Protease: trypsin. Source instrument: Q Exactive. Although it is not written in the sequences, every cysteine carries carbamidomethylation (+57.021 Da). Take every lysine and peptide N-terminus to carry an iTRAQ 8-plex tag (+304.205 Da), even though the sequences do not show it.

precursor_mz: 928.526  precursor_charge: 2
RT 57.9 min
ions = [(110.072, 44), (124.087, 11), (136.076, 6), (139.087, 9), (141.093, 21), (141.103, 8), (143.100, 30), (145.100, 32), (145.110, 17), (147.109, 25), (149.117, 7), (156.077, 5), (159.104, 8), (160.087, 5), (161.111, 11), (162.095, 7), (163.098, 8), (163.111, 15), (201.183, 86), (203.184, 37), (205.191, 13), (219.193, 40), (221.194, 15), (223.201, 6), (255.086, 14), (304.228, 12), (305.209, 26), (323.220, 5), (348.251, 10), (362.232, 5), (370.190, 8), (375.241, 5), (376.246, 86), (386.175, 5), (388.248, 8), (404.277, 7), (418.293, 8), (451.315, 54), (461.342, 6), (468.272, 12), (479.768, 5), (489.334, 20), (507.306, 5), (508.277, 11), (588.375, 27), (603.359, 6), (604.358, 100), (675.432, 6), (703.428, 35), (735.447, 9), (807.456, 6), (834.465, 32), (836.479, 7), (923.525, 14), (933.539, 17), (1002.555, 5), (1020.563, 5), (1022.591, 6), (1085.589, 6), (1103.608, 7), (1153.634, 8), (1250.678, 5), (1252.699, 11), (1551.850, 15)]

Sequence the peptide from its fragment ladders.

The precursor ion (m/z 928.526, charge 2+) has a neutral mass of 1855.037 Da.

Start at 19.018 (water plus a proton) and follow the y series from the C-terminus:
y1 451.315: +432.297 = K(+304.21)
y2 588.375: +137.060 = H
y3 735.447: +147.072 = F
y4 836.479: +101.032 = T
y5 923.525: +87.046 = S
y6 1022.591: +99.066 = V
y7 1153.634: +131.043 = M
y8 1252.699: +99.065 = V
Mass difference, last y ion to MH+: 603.35 = a gap (residues unknown)

For the b series, read from the N-terminus and start from a proton (1.007):
b1 376.246: +375.239 = A with the terminal +304.21
b2 489.334: +113.088 = L/I
b3 604.358: +115.024 = D
b4 703.428: +99.070 = V
b5 834.465: +131.037 = M
b6 933.539: +99.074 = V
b7 1020.563: +87.024 = S

ALDVMVSTFHK matches; calculated mass 1855.049 Da. The mass differences alone cannot distinguish L from I.

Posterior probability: 99%
Assigned peaks: immonium H (110.072), a1 (348.251), b1 (376.246), y1 (451.315), a2 (461.342), b2 (489.334), y2 (588.375), b3 (604.358), a4 (675.432), b4 (703.428), y3 (735.447), b5 (834.465), y4 (836.479), y5 (923.525), b6 (933.539), b7-H2O (1002.555), b7 (1020.563), y6 (1022.591), b8-H2O (1103.608), y7 (1153.634), b9-H2O (1250.678), y8 (1252.699)